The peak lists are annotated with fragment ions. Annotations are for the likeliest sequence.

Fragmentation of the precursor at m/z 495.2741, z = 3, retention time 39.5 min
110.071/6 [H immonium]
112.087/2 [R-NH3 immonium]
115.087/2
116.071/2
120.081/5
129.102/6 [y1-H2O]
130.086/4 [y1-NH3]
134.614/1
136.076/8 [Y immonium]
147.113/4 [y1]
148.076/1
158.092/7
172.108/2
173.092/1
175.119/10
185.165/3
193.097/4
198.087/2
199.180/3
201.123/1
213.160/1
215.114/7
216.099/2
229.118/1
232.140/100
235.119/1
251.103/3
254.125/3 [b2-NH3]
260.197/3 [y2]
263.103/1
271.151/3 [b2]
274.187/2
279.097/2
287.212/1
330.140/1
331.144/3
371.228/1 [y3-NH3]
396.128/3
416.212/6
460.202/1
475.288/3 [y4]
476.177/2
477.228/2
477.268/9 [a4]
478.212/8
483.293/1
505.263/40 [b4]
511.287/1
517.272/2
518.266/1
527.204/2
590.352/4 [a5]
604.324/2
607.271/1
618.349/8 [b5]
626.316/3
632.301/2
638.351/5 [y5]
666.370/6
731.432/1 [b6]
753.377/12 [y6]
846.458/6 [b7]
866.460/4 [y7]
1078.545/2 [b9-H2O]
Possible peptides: {"NRPHLIDYSQLK": "confident, 99%"}
Modified residues: none
Theoretical neutral mass: 1482.7943 Da
Precursor mass error: +4.1 ppm
Matched intensity: 39%
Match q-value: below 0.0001
Precursor neutral mass: 1482.800 Da

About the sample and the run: The sample is from Schistosoma mansoni. Sample details: material: esophageal fragment; time: adult, 45 days after mouse infection. The digest was prepared with trypsin.